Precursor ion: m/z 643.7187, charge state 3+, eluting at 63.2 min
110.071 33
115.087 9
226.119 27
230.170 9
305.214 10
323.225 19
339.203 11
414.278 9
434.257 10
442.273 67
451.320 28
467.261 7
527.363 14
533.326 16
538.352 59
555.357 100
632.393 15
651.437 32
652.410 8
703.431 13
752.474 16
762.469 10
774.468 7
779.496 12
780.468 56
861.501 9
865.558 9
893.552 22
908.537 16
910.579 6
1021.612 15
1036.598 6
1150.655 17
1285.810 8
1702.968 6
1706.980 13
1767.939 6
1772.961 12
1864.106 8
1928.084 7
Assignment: (+304.21)-HIPQLQEQLSK(+304.21) [0.99]
Modifications: a TMTpro tag on the N-terminus and a TMTpro tag on K11
Formula: C74[13C]14H147N19[15N]4O24
Monoisotopic mass: 1928.1340 Da
Intensity explained: 76%
Order taken from the database: none
Annotated peaks: 451.320 = y1, 538.352 = y2, 651.437 = y3, 779.496 = y4, 908.537 = y5, 1036.598 = y6, 442.273 = b1, 555.357 = b2, 652.410 = b3, 780.468 = b4, 893.552 = b5, 1021.612 = b6, 1150.655 = b7, 414.278 = a1, 527.363 = a2, 752.474 = a4, 865.558 = a5, 226.119 = internal-PQ, 339.203 = internal-IPQ, 467.261 = internal-PQLQ, 110.071 = imm(H), 305.214 = cleaved tag

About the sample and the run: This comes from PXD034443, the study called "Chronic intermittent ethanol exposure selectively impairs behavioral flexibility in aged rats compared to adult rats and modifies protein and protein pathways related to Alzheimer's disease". The material is from Rattus norvegicus. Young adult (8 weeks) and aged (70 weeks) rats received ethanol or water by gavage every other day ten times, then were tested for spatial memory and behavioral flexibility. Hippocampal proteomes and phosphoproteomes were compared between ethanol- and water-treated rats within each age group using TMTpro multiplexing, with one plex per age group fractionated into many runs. Conditions of this sample: material: hippocampus; time: young adult (8 weeks old at start); tmt mix: ethanol gavage and water gavage rats; fraction: 7. The digest was prepared with trypsin. Analysis was carried out on Q Exactive HF.